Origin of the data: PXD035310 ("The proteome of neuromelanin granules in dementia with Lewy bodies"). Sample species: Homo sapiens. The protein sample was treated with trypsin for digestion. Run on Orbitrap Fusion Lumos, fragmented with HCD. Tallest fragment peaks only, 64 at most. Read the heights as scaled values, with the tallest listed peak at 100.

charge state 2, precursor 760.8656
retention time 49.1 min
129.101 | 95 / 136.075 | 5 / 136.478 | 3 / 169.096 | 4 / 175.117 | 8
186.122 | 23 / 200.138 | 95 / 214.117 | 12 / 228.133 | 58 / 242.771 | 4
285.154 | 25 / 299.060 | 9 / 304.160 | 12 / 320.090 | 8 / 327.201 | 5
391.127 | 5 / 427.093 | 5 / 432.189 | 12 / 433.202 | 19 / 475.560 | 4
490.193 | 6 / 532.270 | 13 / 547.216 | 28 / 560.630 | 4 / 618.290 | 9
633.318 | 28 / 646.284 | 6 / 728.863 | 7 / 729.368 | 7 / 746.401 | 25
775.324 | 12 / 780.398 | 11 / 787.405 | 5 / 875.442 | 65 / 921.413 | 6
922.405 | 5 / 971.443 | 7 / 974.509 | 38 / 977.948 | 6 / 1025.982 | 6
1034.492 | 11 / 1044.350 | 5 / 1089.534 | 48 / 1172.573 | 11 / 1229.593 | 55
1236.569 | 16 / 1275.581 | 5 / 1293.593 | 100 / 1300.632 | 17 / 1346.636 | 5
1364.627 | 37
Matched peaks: y1 (175.117), y2 (304.160), y3 (433.202), y4 (532.270), y5 (633.318), y6 (746.401), y7 (875.442), y8 (974.509), y9 (1089.534), y10 (1236.569), y11 (1293.593), y12 (1364.627), b2 (228.133), b3 (285.154), b4 (432.189), b5 (547.216), b6 (646.284), b7 (775.324), y6-NH3 (729.368), y10-CH4SO (1172.573), y11-CH4SO (1229.593), y11-H2O (1275.581), y12-CH4SO (1300.632), b9-H2O (971.443), a1 (129.101), a2 (200.138), a6 (618.290), parent-CH4SO^2+ (728.863), GM(ox)D internal (320.090), AGM(ox)D internal (391.127)
Peptide call: (cam)-VAGM(ox)DVELTVEER [probable, 85%]
PTMs: carbamidomethylation on the N-terminus and oxidation on M4; Intensity explained: 86%; Source protein: 14-3-3 protein epsilon (YWHAE, P62258); Organism: Homo sapiens; Precursor neutral mass: 1519.717 Da; Order not fixed by the main ion series: none